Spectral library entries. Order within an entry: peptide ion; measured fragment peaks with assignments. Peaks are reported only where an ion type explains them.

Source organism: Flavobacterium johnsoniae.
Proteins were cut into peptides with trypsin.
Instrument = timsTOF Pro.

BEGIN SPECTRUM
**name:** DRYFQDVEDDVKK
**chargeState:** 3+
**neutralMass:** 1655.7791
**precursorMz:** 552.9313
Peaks
330.128 = 8 internal DDV
355.666 = 9 b5++
416.730 = 9 y7++
435.194 = 12 b3
459.174 = 7 internal DVED
489.309 = 7 y4
582.264 = 71 b4
604.329 = 42 y5
633.760 = 10 b10-NH3++
693.310 = 14 b5-NH3
710.322 = 50 b5
715.363 = 23 y6-H2O
716.343 = 8 y6-NH3
733.375 = 70 y6
825.351 = 77 b6
832.441 = 28 y7
907.390 = 15 b7-NH3
947.482 = 9 y8
1656.788 = 100 parent
END SPECTRUM
Reliability: 0.99